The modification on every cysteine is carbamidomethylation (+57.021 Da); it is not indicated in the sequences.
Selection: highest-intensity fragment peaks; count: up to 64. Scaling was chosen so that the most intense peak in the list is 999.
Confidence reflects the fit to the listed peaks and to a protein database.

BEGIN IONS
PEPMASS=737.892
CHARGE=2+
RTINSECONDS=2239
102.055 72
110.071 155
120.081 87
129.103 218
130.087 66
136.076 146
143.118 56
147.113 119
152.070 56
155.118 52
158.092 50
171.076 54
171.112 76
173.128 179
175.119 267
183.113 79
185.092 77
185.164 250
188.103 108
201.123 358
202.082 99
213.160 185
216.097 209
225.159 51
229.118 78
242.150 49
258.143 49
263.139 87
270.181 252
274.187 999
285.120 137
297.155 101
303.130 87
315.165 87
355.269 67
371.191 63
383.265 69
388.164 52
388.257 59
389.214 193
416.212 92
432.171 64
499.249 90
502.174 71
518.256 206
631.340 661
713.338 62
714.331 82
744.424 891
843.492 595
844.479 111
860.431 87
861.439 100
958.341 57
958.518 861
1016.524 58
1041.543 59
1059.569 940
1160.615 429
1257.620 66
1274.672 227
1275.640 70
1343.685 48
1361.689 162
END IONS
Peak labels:
- immonium E, 102.055
- y1-NH3, 158.092
- a2, 173.128
- y1, 175.119
- b2-H2O, 183.113
- int. VI-CO, 185.164
- int. NT-CO, 188.103
- b2, 201.123
- int. SN, 202.082
- int. VI, 213.160
- int. NT, 216.097
- y2, 274.187
- int. SNT-H2O, 285.120
- b3-H2O, 297.155
- int. SNT, 303.130
- b3, 315.165
- y3, 389.214
- b4, 416.212
- int. NTTD, 432.171
- b5-H2O, 499.249
- y4, 518.256
- y5, 631.340
- b7-H2O, 713.338
- b7-NH3, 714.331
- y6, 744.424
- y7, 843.492
- y8, 958.518
- y9, 1059.569
- y10, 1160.615
- y11-NH3, 1257.620
- y12-H2O, 1343.685
- y12, 1361.689
Candidate peptides: {"LSNTTDVILEDVR": "almost certain, 99%"}
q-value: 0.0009; Protein's organism: Pseudoramibacter alactolyticus; Measured neutral mass: 1473.769 Da

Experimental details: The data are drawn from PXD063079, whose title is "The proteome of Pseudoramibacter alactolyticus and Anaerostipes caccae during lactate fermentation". Species listed for the study: Anaerostipes caccae and Pseudoramibacter alactolyticus. Proteomics of the chain-elongating bacteria Pseudoramibacter alactolyticus and Anaerostipes caccae grown on lactate with added acetate. For P. alactolyticus, the effect of leaving out acetate on the soluble proteome was also tested by comparing cultures grown on lactate with and without acetate. Experimental condition: material: cells; time: mid-exponential phase. The protease here was trypsin. MS2 spectra: HCD, acquired on Q Exactive.